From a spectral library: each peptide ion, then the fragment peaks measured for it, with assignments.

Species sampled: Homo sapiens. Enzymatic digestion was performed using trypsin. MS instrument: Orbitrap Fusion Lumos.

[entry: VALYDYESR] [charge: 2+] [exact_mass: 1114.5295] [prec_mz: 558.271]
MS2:
m=110.071 h=17
m=111.638 h=2
m=115.536 h=2
m=120.081 h=3
m=129.101 h=7
m=130.086 h=5
m=135.029 h=2
m=136.075 h=23 (imm(Y))
m=143.117 h=36 (a2)
m=147.112 h=6
m=149.938 h=3
m=152.199 h=2
m=157.133 h=8 (AL-CO internal)
m=171.112 h=50 (b2)
m=173.127 h=4
m=175.118 h=13 (y1)
m=178.194 h=12
m=185.129 h=7 (AL internal)
m=187.144 h=33
m=197.125 h=3
m=197.145 h=3
m=207.112 h=3
m=209.505 h=3
m=215.139 h=17
m=239.174 h=6
m=249.099 h=4
m=249.159 h=25 (LY-CO internal)
m=262.151 h=13 (y2)
m=277.154 h=6 (LY internal)
m=284.195 h=12 (b3)
m=328.223 h=5
m=412.222 h=3
m=439.250 h=4
m=456.774 h=12
m=514.317 h=13
m=530.280 h=4
m=534.341 h=7
m=540.277 h=5
m=554.257 h=33 (y4)
m=602.332 h=6
m=647.424 h=13
m=669.283 h=65 (y5)
m=717.351 h=10
m=758.458 h=4
m=775.481 h=18
m=788.390 h=19
m=832.346 h=100 (y6)
m=899.523 h=5
m=901.472 h=24
m=912.540 h=8
m=945.430 h=66 (y7)
m=1016.467 h=36 (y8)
END
Confidence: firm, 99%

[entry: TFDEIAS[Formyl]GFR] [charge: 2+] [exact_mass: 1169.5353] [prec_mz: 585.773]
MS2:
m=110.071 h=3
m=120.080 h=53 (imm(F))
m=129.102 h=5
m=130.086 h=2
m=136.075 h=3
m=147.112 h=6
m=158.094 h=2 (y1-NH3)
m=175.119 h=7 (y1)
m=176.107 h=3
m=177.102 h=3
m=183.149 h=3
m=185.165 h=2
m=199.180 h=7
m=211.144 h=2
m=217.081 h=2 (DE-CO internal)
m=221.128 h=100 (a2)
m=227.175 h=5
m=233.164 h=40
m=235.108 h=3 (FD-CO internal)
m=245.076 h=8 (DE internal)
m=249.123 h=17 (b2)
m=258.145 h=2
m=261.159 h=6
m=263.103 h=6 (FD internal)
m=276.156 h=2
m=286.139 h=7
m=294.181 h=4
m=295.184 h=5
m=334.177 h=2
m=340.187 h=2
m=346.139 h=4 (b3-H2O)
m=358.161 h=3 (DEI internal)
m=363.187 h=11
m=364.150 h=16 (b3)
m=379.208 h=3 (y3)
m=392.144 h=4 (FDE internal)
m=449.203 h=5
m=462.256 h=6
m=465.196 h=3 (a4)
m=475.181 h=2 (b4-H2O)
m=493.193 h=7 (b4)
m=494.235 h=10 (y4)
m=519.268 h=11
m=548.260 h=3
m=565.273 h=35 (y5)
m=604.328 h=3
m=625.317 h=11
m=632.348 h=4
m=678.356 h=27 (y6)
m=733.372 h=7
m=761.395 h=3
m=789.392 h=2 (y7-H2O)
m=795.422 h=9
m=807.398 h=26 (y7)
m=832.438 h=7
m=876.418 h=14
m=892.440 h=2
m=904.415 h=3 (y8-H2O)
m=905.401 h=2 (y8-NH3)
m=910.449 h=38
m=922.424 h=93 (y8)
m=945.520 h=9
m=1023.528 h=7
m=1069.488 h=4 (y9)
END
Confidence: good, 90%